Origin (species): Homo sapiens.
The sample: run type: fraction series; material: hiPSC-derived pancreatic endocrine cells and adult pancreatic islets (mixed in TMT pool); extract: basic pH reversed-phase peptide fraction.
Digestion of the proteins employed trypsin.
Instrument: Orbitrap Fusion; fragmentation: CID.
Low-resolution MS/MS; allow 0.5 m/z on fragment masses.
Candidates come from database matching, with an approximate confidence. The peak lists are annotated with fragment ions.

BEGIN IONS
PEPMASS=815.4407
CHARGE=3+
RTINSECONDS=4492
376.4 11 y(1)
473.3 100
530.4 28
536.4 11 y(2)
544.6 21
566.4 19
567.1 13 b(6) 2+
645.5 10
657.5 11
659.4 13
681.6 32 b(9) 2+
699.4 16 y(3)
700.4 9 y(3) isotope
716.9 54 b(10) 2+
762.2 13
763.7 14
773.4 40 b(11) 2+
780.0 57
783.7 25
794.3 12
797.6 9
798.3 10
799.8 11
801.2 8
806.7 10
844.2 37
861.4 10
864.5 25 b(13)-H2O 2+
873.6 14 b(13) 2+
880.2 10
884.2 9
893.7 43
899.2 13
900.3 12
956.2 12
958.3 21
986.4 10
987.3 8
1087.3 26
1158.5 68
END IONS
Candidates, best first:
1. (tmt)-K(tmt)DQ(deam)EGDSAAALSLYC(cam)K(tmt) (confidence 70%)
2. (tmt)-K(tmt)DQEGDSAAALSLYC(cam)K(tmt) isolated at M+1 (confidence 10%)
3. something unlisted (confidence 20%)
Neutral mass: 2443.300 Da